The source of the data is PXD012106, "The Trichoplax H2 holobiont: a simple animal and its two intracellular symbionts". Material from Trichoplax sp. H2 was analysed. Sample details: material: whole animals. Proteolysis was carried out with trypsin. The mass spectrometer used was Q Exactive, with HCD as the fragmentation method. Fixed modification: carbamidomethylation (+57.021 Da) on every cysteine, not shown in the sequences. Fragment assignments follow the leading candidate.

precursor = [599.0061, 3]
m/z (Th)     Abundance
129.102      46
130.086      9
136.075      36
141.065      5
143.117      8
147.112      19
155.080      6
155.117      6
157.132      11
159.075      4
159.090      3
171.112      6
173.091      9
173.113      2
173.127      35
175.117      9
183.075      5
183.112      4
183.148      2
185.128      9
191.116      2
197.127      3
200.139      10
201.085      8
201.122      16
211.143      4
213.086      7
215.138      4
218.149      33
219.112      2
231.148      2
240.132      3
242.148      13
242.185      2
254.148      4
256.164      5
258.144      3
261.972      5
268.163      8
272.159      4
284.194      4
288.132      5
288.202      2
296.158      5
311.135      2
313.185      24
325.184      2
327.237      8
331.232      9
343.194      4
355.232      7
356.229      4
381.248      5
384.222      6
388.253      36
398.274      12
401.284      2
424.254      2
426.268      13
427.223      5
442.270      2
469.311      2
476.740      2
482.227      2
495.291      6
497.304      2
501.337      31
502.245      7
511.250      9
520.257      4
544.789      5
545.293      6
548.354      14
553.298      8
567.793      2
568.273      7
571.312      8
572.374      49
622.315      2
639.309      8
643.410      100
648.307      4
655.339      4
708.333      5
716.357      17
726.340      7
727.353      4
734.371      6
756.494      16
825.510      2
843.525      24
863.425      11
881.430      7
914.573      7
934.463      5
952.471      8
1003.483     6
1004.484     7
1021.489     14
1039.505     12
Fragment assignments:
147.112	y1 +K
218.149	y2 +A
331.232	y3 +I
388.253	y4 +G
501.337	y5 +L
572.374	y6 +A
643.410	y7 +A
756.494	y8 +L
843.525	y9 +S
201.085	b2 +EA
571.312	b5 +IKE
734.371	b6 +Y
881.430	b7 +F
952.471	b8 +A
476.740	b8++
1039.505	b9 +S
520.257	b9++
129.102	y1-H2O
130.086	y1-NH3
200.139	y2-H2O
201.122	y2-NH3
825.510	y9-H2O
183.075	b2-H2O
296.158	b3-H2O
424.254	b4-H2O
553.298	b5-H2O
716.357	b6-H2O
863.425	b7-H2O
934.463	b8-H2O
1021.489	b9-H2O
511.250	b9-H2O++
567.793	b10-H2O++
173.091	a2
141.065	internal AS-H2O
143.117	internal LG-CO
157.132	internal AI-CO
159.075	internal AS
171.112	internal LG
185.128	internal AI
191.116	internal FA-CO
219.112	internal FA
240.132	internal KE-H2O
242.148	internal ALG
242.185	internal IK
254.148	internal ASL-H2O
256.164	internal LAA
258.144	internal KE
272.159	internal ASL
284.194	internal LGI
311.135	internal YF
313.185	internal AALG
343.194	internal ASLA
355.232	internal ALGI
568.273	internal KEYF
136.075	immonium Y
Top candidate: EAIKEYFASLAALGIAK
Conf.: confident
Modifications: none | Precursor error: +2.1 ppm | Share of listed intensity explained: 73% | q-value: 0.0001 | From protein: SnoaL-like domain-containing protein (TRIADDRAFT_63888, B3RW03) | Protein positions: 49-65 | Neutral mass: 1793.996 Da | Residues the ladder does not order: E1-A2, I3-E5